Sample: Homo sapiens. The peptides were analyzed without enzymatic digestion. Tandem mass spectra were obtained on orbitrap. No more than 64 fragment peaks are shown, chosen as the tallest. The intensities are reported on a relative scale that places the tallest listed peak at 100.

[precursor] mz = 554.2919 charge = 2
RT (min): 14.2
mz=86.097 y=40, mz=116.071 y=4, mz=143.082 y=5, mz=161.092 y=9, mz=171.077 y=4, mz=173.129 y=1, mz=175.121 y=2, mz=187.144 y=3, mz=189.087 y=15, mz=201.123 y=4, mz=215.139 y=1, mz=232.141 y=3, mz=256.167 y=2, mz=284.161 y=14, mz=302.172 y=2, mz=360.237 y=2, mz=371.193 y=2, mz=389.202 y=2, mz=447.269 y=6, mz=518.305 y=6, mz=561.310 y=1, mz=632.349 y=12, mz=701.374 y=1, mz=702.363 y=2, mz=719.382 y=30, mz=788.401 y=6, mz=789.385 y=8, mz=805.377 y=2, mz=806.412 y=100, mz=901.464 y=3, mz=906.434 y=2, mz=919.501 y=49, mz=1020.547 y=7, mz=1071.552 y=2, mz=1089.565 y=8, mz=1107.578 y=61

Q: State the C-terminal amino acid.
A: Arginine, symbol R.

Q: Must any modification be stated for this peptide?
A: No.

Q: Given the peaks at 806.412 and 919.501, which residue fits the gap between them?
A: The separation is 113.089, consistent with leucine or isoleucine (L/I) at residue mass 113.084.

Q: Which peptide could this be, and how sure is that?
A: STISSNASKGR
Probability correct: 99%

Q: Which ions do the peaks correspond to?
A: 175.121 -> y1; 232.141 -> y2; 360.237 -> y3; 447.269 -> y4; 518.305 -> y5; 632.349 -> y6; 719.382 -> y7; 806.412 -> y8; 919.501 -> y9; 1020.547 -> y10; 189.087 -> b2; 302.172 -> b3; 389.202 -> b4; 701.374 -> y7-H2O; 702.363 -> y7-NH3; 788.401 -> y8-H2O; 789.385 -> y8-NH3; 171.077 -> b2-H2O; 284.161 -> b3-H2O; 371.193 -> b4-H2O; 161.092 -> a2; 1107.578 -> precursor; 173.129 -> internal IS-CO; 187.144 -> internal TI-CO; 201.123 -> internal IS; 215.139 -> internal TI; 86.097 -> imm L/I

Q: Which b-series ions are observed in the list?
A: b2, b3 and b4.

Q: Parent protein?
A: PRELI domain containing protein 3B (PRELID3B, Q9Y3B1), residues 147 to 157.